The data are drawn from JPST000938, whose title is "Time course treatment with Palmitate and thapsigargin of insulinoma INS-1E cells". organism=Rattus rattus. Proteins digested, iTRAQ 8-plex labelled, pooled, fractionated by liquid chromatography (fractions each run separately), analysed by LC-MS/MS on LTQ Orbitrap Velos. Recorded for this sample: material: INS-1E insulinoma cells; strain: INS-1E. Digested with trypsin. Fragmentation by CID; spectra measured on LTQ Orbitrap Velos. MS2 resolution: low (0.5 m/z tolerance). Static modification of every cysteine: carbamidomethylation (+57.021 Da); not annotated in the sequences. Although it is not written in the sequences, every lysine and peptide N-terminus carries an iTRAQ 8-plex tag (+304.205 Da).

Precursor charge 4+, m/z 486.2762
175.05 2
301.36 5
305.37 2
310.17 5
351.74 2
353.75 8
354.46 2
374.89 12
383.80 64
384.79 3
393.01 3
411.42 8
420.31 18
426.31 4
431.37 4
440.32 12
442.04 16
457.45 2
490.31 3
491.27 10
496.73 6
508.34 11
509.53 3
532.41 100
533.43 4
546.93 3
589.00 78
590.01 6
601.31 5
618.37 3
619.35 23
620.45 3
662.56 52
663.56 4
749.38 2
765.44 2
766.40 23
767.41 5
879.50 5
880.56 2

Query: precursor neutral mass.
Result 1941.076 Da; calc: (m/z − 1.00728) × 4.

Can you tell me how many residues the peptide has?
11 residues long.

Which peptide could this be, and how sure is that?
DAQM[Oxidation]LIEDVKR
Confidence: almost certain

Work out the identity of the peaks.
175.05 -> y1 | 353.75 -> y3²⁺ | 383.80 -> b4²⁺ | 411.42 -> y4²⁺ | 420.31 -> b1 | 431.37 -> b5-H2O²⁺ | 440.32 -> b5²⁺ | 442.04 -> y8³⁺ | 491.27 -> b2 | 496.73 -> b6²⁺ | 508.34 -> y10³⁺ | 532.41 -> y6²⁺ | 589.00 -> y7²⁺ | 601.31 -> b3-H2O | 619.35 -> b3 | 620.45 -> b3 13C | 662.56 -> y8²⁺ | 749.38 -> b4-NH3 | 766.40 -> b4 | 767.41 -> b4 13C | 879.50 -> b5 | 880.56 -> b5 13C

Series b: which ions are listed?
b1, b2, b3, b4, b5 and b6.

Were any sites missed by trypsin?
Missed cleavages: 1; C-terminal to K10.

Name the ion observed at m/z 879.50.
That's b5 at m/z 879.50, in other words the first 5 residues (DAQML), charge 1+.